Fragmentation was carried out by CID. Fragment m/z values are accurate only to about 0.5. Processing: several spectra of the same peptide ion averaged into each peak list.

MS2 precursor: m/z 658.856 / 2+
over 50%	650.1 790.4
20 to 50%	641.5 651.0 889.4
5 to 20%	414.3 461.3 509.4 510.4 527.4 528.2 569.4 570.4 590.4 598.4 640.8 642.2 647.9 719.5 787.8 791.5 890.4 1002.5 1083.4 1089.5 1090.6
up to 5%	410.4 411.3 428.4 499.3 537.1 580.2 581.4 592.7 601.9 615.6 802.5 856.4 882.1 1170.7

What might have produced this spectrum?
#1 INSLVAEENLSK [0.99]

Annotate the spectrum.
b_4-H2O at 410.4 | b_4 at 428.4 | y_4 at 461.3 | a_5 at 499.3 | b_5-H2O at 509.4 | b_5 at 527.4 | b_5 isotope at 528.2 | b_6-H2O at 580.2 | b_6-NH3 at 581.4 | y_5 at 590.4 | b_6 at 598.4 | prec-H2O++ at 650.1 | y_6 at 719.5 | y_7 at 790.4 | y_7 isotope at 791.5 | b_8 at 856.4 | y_8 at 889.4 | y_8 isotope at 890.4 | y_9 at 1002.5 | b_10 at 1083.4 | y_10 at 1089.5 | y_10 isotope at 1090.6 | b_11 at 1170.7

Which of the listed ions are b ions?
b4, b5, b6, b8, b10 and b11.

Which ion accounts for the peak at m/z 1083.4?
You are looking at b_10 at m/z 1083.4, which corresponds to the first 10 residues (INSLVAEENL), charge 1+.

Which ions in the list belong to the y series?
y4, y5, y6, y7, y8, y9 and y10.